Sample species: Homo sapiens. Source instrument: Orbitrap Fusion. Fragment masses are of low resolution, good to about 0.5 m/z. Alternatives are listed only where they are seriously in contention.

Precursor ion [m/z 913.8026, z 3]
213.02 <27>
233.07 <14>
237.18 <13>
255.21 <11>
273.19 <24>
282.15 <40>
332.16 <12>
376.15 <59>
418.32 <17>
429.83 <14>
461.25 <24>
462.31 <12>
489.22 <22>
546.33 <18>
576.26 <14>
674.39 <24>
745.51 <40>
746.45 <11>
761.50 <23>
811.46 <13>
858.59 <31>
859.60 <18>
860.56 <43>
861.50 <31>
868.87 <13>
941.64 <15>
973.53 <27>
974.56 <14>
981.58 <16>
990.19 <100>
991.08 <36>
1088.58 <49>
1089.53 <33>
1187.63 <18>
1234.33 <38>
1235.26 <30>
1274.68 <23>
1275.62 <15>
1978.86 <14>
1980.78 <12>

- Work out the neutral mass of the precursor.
  Mass (neutral) 2738.386 Da, computed as (m/z − 1.00728) × 3.

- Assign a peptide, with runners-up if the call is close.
  K[Label:13C(6)15N(2)]K[Label:13C(6)15N(2)]PDYLPYAEDESVDDLAQQK[Label:13C(6)15N(2)]PR[Label:13C(6)15N(4)]
Estimated confidence: 0.99

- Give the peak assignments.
  255.21 (b2-H2O); 273.19 (b2); 282.15 (y2); 418.32 (y3); 429.83 (b7^2+ or y7^2+); 489.22 (b12^3+); 546.33 (y4); 674.39 (y5); 745.51 (y6); 746.45 (y6 M+1); 761.50 (b6); 858.59 (y7 or b7); 868.87 (y22^3+); 941.64 (y16^2+ or b16^2+); 973.53 (y8); 974.56 (y8 M+1); 990.19 (y17^2+); 1088.58 (y9); 1089.53 (y9 M+1); 1187.63 (y10); 1234.33 (y21^2+); 1274.68 (y11); 1275.62 (y11 M+1); 1978.86 (y17)

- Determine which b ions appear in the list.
  b2, b6 and b12.

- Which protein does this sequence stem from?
  U4/U6.U5 tri-snRNP-associated protein 1 (SART1, O43290), residues 309 to 331.